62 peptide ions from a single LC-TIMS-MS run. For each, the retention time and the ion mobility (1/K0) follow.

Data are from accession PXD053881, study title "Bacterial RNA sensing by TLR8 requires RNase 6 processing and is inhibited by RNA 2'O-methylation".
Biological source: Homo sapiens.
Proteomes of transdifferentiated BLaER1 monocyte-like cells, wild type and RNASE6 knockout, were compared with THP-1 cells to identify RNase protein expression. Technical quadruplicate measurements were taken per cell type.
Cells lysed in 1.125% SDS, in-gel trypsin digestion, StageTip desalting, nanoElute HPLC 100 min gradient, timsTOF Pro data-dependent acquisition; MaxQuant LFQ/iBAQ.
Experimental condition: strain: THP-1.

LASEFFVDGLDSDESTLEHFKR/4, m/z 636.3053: 76.3 min, 1/K0 0.869
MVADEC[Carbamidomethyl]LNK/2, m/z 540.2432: 15.3 min, 1/K0 0.843
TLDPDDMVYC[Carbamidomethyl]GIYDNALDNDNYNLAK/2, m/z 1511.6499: 84.3 min, 1/K0 1.421
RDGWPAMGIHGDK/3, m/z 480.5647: 25.5 min, 1/K0 0.810
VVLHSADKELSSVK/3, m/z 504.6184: 19.2 min, 1/K0 0.824
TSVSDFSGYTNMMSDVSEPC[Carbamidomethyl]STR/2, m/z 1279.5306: 73.3 min, 1/K0 1.285
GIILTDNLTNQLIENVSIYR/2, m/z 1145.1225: 89.7 min, 1/K0 1.241
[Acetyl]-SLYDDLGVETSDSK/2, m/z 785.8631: 71.2 min, 1/K0 1.059
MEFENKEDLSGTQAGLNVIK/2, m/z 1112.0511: 58.8 min, 1/K0 1.235
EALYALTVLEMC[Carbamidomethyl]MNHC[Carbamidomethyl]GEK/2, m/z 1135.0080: 84.5 min, 1/K0 1.329
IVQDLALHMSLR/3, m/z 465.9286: 57.8 min, 1/K0 0.802
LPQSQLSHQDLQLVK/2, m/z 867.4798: 43.7 min, 1/K0 1.159
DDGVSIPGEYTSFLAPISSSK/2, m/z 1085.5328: 85.7 min, 1/K0 1.201
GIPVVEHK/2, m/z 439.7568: 11.3 min, 1/K0 0.775
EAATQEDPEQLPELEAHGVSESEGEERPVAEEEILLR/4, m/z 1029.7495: 72.2 min, 1/K0 1.074
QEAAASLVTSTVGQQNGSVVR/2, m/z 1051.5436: 53.6 min, 1/K0 1.178
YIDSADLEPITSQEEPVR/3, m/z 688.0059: 62.8 min, 1/K0 0.921
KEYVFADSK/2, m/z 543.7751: 12.5 min, 1/K0 0.866
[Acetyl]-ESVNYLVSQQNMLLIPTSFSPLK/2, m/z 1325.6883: 93.2 min, 1/K0 1.380
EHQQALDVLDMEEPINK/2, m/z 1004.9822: 63.1 min, 1/K0 1.171
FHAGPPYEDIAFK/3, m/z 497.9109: 52.6 min, 1/K0 0.736
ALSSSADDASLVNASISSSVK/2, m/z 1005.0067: 59.2 min, 1/K0 1.175
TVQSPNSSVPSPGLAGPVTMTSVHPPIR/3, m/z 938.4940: 66.6 min, 1/K0 1.157
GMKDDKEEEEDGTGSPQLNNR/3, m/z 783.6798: 10.6 min, 1/K0 0.862
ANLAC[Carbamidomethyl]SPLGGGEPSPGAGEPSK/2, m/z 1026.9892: 41.6 min, 1/K0 1.128
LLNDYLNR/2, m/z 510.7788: 41.9 min, 1/K0 0.852
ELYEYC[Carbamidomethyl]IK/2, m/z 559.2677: 39.2 min, 1/K0 0.888
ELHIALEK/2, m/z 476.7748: 27.9 min, 1/K0 0.852
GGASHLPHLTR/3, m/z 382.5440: 10.6 min, 1/K0 0.722
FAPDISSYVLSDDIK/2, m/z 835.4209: 77.0 min, 1/K0 1.062
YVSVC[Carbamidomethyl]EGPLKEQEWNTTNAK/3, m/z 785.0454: 47.9 min, 1/K0 0.895
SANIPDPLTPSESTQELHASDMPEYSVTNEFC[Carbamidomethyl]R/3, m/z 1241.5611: 76.3 min, 1/K0 1.148
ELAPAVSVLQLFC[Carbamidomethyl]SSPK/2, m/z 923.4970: 89.8 min, 1/K0 1.176
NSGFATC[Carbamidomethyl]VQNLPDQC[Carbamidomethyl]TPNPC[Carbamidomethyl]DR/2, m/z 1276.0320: 55.8 min, 1/K0 1.270
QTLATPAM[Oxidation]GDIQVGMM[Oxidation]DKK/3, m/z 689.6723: 42.9 min, 1/K0 0.913
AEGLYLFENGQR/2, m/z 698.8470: 59.5 min, 1/K0 0.974
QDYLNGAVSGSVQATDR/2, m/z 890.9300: 44.5 min, 1/K0 1.084
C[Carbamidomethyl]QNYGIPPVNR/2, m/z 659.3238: 33.7 min, 1/K0 0.933
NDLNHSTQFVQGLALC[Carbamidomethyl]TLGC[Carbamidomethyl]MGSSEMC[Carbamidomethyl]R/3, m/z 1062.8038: 84.8 min, 1/K0 1.052
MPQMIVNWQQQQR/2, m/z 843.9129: 62.6 min, 1/K0 1.044
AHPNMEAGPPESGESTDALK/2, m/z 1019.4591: 25.8 min, 1/K0 1.140
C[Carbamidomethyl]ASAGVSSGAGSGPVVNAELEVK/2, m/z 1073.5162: 50.2 min, 1/K0 1.188
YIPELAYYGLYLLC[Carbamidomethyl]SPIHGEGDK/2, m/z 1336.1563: 91.2 min, 1/K0 1.494
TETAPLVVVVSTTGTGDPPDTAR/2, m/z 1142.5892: 68.4 min, 1/K0 1.254
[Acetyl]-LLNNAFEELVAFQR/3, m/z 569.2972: 93.2 min, 1/K0 0.846
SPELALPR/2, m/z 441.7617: 37.1 min, 1/K0 0.781
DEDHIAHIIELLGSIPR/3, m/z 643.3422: 87.6 min, 1/K0 0.895
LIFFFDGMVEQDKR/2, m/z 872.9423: 80.4 min, 1/K0 1.118
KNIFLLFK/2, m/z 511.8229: 64.8 min, 1/K0 0.838
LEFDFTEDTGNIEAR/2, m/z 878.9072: 71.2 min, 1/K0 1.109
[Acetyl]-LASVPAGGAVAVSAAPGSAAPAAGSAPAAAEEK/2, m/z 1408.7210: 63.4 min, 1/K0 1.410
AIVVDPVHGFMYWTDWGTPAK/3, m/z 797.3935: 87.7 min, 1/K0 0.919
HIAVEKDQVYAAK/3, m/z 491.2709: 11.6 min, 1/K0 0.843
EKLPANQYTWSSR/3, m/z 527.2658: 30.1 min, 1/K0 0.770
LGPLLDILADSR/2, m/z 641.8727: 84.2 min, 1/K0 0.970
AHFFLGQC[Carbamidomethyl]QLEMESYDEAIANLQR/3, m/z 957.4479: 83.5 min, 1/K0 1.002
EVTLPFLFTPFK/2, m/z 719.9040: 91.5 min, 1/K0 0.973
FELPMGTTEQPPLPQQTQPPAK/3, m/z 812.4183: 70.8 min, 1/K0 0.921
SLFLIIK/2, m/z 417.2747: 71.8 min, 1/K0 0.766
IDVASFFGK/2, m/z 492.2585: 75.4 min, 1/K0 0.819
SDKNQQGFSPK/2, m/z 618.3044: 6.2 min, 1/K0 0.926
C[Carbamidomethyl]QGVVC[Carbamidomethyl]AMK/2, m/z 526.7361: 13.4 min, 1/K0 0.852